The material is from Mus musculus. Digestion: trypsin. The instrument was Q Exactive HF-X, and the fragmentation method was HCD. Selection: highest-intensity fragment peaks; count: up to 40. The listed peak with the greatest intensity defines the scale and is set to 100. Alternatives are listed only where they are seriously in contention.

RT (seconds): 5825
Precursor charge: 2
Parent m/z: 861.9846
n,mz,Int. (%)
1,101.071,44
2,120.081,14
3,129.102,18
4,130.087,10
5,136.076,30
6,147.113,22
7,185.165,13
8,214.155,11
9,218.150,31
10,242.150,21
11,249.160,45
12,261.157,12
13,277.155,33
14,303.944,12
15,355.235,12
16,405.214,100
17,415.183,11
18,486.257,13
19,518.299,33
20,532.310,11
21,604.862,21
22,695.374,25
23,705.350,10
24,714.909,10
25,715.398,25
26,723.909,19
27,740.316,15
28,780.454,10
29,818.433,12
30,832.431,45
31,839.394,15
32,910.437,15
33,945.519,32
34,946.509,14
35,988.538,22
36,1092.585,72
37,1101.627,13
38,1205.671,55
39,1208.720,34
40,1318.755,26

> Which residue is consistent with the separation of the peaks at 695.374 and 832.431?
Here the gap is 137.057, a match for histidine (H) with its residue mass of 137.059.

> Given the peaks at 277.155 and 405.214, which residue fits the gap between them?
Spacing 128.059 -> glutamine (Q), residue mass 128.059.

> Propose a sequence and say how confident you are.
YLQIIFLHYNSIAK
Estimated confidence: 0.99

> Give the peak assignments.
101.071 is immonium Q, 120.081 is immonium F, 129.102 is y1-H2O, 130.087 is y1-NH3, 136.076 is immonium Y, 147.113 is y1, 214.155 is LQ-CO internal, 218.150 is y2, 242.150 is LQ internal, 249.160 is a2, 277.155 is b2, 355.235 is LQI internal, 405.214 is b3, 518.299 is b4, 532.310 is y5, 695.374 is y6, 714.909 is y12-H2O++, 715.398 is y12-NH3++, 723.909 is y12++, 780.454 is y13++, 832.431 is y7, 945.519 is y8, 1092.585 is y9, 1205.671 is y10, 1318.755 is y11